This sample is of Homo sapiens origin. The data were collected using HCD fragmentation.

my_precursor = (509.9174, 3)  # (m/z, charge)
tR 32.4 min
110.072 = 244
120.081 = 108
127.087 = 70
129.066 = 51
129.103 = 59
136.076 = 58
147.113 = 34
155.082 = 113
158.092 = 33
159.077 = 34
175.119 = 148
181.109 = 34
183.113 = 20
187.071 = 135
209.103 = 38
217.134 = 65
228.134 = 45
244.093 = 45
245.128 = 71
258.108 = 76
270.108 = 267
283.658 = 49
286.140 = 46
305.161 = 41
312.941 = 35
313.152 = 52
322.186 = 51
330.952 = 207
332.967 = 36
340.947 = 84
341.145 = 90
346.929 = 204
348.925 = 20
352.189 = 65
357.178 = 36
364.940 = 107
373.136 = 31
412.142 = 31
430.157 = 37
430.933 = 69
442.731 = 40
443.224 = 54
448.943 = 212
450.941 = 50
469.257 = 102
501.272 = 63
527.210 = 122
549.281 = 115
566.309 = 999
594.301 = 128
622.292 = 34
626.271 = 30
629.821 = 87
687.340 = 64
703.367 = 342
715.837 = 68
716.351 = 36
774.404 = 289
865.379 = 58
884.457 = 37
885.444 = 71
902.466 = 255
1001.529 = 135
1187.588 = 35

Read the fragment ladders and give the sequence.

The precursor's neutral mass is 1526.730 Da, given m/z 509.9174 and charge 3+.

The y ions, taken from the C-terminus, build up from water plus a proton (19.018):
y1 175.119: +156.101 = R
y2 322.186: +147.067 = F
y3 469.257: +147.071 = F
y4 566.309: +97.052 = P
y5 703.367: +137.058 = H
y6 774.404: +71.037 = A
y7 902.466: +128.062 = Q
y8 1001.529: +99.063 = V
y10 1187.588: +186.059 = tentatively A + D, or E + G, order unknown
Going from the last y ion to the whole peptide (MH+): 340.15 = unidentified residues

b series, reading in from the N-terminus, initial value a proton (1.007):
b2 155.082: +154.075 = tentatively G + P, order unknown
b3 270.108: +115.026 = D
b4 341.145: +71.037 = A
b? 527.210: +186.065 = tentatively W, or A + D, or E + G, order unknown
b? 626.271: +99.061 = V

Putting the steps together: [154.075 Da]DA[186.065 Da]VQAHPFFR. This is not a full sequence.

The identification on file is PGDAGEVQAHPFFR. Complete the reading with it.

PG weighs 154.074, for the gap of 154.075.
GE weighs 186.064, for the gap of 186.065.
Peptide mass: 1526.727 Da (calculated).

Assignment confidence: secure
Ions assigned: 110.072: imm H; 120.081: imm F; 127.087: a(2); 129.066: AG internal; 155.082: b(2); 158.092: y(1)-NH3; 159.077: DA-CO internal; 175.119: y(1); 181.109: AH-CO internal; 187.071: DA internal; 209.103: AH internal; 217.134: PF-CO internal; 228.134: VQ internal; 244.093: GDA internal; 245.128: PF internal; 258.108: AGE internal; 270.108: b(3); 283.658: y(4)++; 286.140: GEV internal; 305.161: y(2)-NH3; 313.152: a(4); 322.186: y(2); 341.145: b(4); 352.189: y(5)++; 357.178: EVQ internal; 373.136: DAGE internal; 443.224: y(7)-NH3++; 469.257: y(3); 501.272: y(8)++; 527.210: b(6); 549.281: y(4)-NH3; 566.309: y(4); 594.301: y(10)++; 626.271: b(7); 629.821: y(11)++; 687.340: y(12)++; 703.367: y(5); 715.837: y(13)++; 774.404: y(6); 885.444: y(7)-NH3; 902.466: y(7); 1001.529: y(8); 1187.588: y(10)